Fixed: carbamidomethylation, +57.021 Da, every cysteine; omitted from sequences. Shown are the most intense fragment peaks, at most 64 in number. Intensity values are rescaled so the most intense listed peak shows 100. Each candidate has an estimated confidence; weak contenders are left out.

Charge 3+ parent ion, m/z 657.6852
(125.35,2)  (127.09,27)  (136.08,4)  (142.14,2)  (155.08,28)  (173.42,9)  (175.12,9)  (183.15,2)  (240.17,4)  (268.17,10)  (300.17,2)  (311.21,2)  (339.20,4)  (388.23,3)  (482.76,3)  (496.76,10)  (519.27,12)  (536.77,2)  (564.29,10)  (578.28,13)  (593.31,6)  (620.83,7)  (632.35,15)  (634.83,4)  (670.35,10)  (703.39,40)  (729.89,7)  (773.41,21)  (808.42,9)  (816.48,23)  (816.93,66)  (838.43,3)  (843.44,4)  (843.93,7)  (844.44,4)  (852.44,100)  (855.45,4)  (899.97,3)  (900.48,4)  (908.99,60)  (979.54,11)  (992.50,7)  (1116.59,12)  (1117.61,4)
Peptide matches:
1. GPLASSWRHYIAIMAAAR (99%)
Mass error: +1.5 ppm; Share of listed intensity explained: 90%; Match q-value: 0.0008; Taxon: Homo sapiens; Residues the ladder does not order: G1-P2, W7-R8
Ion assignments:
- 127.09: a2
- 136.08: imm Y
- 155.08: b2
- 175.12: y1
- 240.17: a3
- 268.17: b3
- 300.17: y3-NH3
- 311.21: a4
- 339.20: b4
- 388.23: y4
- 496.76: b9(2+)
- 519.27: y5
- 578.28: b10(2+)
- 632.35: y6
- 634.83: b11(2+)
- 670.35: b12(2+)
- 703.39: y7
- 729.89: y12(2+)
- 773.41: y13(2+)
- 808.42: y14-NH3(2+)
- 816.48: y8
- 816.93: y14(2+)
- 843.44: y15-H2O(2+)
- 843.93: y15-NH3(2+)
- 852.44: y15(2+)
- 855.45: b8
- 908.99: y16(2+)
- 979.54: y9
- 992.50: b9
- 1116.59: y10

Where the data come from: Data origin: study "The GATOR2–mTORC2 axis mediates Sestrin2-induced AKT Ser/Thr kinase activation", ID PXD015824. Organism(s): Homo sapiens. Conditions of this sample: strain: HepG2; material: cell lysate; extract: anti-Flag pull-down; time: 24 h after adenovirus. Digestion of the proteins employed trypsin. These are HCD spectra acquired on Orbitrap Fusion.